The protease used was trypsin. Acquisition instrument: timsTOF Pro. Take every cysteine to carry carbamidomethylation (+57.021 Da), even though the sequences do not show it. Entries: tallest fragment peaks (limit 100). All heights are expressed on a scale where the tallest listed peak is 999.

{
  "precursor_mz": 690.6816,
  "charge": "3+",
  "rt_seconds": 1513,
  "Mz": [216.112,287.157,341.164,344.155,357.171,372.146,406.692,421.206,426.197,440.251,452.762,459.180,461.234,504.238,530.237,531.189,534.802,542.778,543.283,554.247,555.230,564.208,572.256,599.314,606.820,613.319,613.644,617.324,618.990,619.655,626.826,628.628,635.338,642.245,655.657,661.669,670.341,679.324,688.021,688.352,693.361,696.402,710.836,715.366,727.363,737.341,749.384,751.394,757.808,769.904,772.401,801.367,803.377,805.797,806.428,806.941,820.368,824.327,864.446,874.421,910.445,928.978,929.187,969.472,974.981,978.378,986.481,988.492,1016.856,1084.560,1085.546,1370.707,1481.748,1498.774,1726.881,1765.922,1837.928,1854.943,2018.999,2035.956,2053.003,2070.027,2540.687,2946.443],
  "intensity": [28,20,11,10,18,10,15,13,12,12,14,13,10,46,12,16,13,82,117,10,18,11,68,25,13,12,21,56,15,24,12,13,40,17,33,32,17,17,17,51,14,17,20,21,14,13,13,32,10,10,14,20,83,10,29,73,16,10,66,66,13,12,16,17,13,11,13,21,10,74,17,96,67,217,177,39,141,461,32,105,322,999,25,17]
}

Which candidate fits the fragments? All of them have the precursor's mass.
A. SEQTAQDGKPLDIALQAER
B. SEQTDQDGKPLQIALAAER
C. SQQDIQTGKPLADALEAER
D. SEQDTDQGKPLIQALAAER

(C)
Matched b and y ions per candidate: 0 for A, 0 for B, 18 for C and 0 for D.

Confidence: 99%
What each peak is: 344.155 -> b3; 357.171 -> internal-QDI; 372.146 -> internal-QQD; 459.180 -> b4; 504.238 -> y4; 542.778 -> y10(2+); 554.247 -> b5-18; 555.230 -> b5-17; 572.256 -> b5; 599.314 -> y5-18; 606.820 -> y11(2+); 617.324 -> y5; 626.826 -> y12-17(2+); 635.338 -> y12(2+); 661.669 -> y18(3+); 670.341 -> y6-18; 688.352 -> y6; 727.363 -> b14(2+); 801.367 -> b7; 803.377 -> y7; 806.428 -> y15(2+); 874.421 -> y8; 986.481 -> b9; 1084.560 -> y10; 1370.707 -> y13; 1481.748 -> y14-17; 1498.774 -> y14; 1726.881 -> y16; 1837.928 -> y17-17; 1854.943 -> y17; 2070.027 -> prec